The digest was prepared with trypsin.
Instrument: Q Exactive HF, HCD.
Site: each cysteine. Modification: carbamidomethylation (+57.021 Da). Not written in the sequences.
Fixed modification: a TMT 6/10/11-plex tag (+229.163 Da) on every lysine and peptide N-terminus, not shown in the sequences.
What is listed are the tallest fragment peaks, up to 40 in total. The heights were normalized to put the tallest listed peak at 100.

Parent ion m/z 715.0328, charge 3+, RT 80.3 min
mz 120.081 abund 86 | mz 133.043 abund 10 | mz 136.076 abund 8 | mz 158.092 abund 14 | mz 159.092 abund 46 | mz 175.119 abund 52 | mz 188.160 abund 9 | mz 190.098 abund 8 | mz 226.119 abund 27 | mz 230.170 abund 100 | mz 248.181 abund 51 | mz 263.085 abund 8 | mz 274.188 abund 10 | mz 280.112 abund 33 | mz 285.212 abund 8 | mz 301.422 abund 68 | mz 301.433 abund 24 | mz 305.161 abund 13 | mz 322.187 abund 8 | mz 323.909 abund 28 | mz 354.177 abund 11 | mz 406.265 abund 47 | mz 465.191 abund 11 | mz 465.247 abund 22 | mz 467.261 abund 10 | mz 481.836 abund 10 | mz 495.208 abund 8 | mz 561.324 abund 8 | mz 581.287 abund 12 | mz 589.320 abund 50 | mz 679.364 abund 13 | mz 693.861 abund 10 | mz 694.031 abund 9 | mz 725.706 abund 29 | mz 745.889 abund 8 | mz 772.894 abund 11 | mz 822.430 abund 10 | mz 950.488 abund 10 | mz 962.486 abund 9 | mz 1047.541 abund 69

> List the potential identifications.
M(+15.99)FEWTRPQQLVCFR
How sure: 0.99

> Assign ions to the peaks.
120.08 is F immonium, 133.04 is C(cam) immonium, 158.09 is y(1)-NH3, 159.09 is W immonium, 175.12 is y(1), 230.17 is intact tag, 305.16 is y(2)-NH3, 322.19 is y(2), 354.18 is int PQQ, 465.19 is y(3)-NH3, 467.26 is int PQQL, 581.29 is y(4), 589.32 is b(3)-CH4SO, 745.89 is y(11)^2, 772.89 is b(10)-H2O^2, 822.43 is y(6), 950.49 is y(7), 1047.54 is y(8)